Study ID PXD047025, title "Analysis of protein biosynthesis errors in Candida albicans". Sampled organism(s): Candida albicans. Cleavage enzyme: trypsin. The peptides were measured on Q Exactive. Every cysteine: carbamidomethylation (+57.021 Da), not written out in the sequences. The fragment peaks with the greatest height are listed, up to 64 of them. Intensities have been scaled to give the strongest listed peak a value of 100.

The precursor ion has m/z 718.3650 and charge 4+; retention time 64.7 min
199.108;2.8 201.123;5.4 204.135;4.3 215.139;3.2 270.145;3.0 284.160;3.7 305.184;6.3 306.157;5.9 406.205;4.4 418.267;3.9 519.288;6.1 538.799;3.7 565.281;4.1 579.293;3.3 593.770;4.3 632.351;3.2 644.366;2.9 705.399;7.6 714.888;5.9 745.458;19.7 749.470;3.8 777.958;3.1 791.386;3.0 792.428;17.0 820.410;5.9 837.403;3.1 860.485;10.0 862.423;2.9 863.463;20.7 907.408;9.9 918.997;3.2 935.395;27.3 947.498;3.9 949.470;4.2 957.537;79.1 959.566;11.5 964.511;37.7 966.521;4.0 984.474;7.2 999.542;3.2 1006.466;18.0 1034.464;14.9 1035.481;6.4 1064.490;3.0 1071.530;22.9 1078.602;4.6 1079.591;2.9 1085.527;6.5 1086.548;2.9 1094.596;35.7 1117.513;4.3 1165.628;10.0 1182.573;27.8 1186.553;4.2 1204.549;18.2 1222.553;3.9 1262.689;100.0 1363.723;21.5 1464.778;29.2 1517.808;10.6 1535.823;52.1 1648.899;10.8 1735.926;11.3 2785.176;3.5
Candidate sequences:
1. GTLEGHN(-17.03)GWVTSLATTPAHPDLLLSGSR, medium
Identified fragments:
* 199.11 = internal TP
* 201.12 = internal VT
* 215.14 = internal TL
* 270.15 = internal TPA
* 306.16 = internal PAH
* 406.21 = y4
* 519.29 = y5
* 538.80 = y10-H2O++
* 745.46 = y7
* 860.49 = y8
* 907.41 = a9
* 919.00 = y18++
* 935.40 = b9
* 957.54 = y9
* 1034.46 = b10
* 1094.60 = y10
* 1117.51 = b11-H2O
* 1165.63 = y11
* 1204.55 = b12-H2O
* 1222.55 = b12
* 1262.69 = y12
* 1363.72 = y13
* 1464.78 = y14
* 1517.81 = y15-H2O
* 1535.82 = y15
* 1648.90 = y16
* 1735.93 = y17